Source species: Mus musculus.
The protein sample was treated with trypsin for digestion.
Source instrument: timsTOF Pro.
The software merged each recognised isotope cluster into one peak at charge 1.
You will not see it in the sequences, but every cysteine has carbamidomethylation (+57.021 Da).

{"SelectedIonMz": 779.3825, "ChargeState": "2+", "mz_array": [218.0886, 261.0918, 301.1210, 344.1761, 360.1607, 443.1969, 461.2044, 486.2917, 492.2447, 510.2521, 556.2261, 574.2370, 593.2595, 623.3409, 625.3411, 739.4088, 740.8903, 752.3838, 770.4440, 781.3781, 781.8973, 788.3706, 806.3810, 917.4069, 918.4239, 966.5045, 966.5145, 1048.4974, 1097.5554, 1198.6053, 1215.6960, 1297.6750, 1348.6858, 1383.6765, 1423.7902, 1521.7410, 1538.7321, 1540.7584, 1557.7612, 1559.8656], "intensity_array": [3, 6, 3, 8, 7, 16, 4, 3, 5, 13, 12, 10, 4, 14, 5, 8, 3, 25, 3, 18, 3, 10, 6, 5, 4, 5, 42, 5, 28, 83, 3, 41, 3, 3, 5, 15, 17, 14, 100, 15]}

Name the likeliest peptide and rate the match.
* EMVTMK(+86.04)ELEFSK (confidence 0.90)

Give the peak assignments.
b2 = 261.0918, b3 = 360.1607, b4-H2O = 443.1969, b4 = 461.2044, y4-H2O = 492.2447, y4 = 510.2521, b5-H2O = 574.2370, y5 = 623.3409, y6 = 752.3838, b6-H2O = 788.3706, b6 = 806.3810, b7-H2O = 917.4069, y7 = 966.5145, b8 = 1048.4974, y8 = 1097.5554, y9 = 1198.6053, y10 = 1297.6750, parent = 1557.7612

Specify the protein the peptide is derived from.
ATP-dependent zinc metalloprotease YME1L1 (Yme1l1, O88967), residues 505 to 516.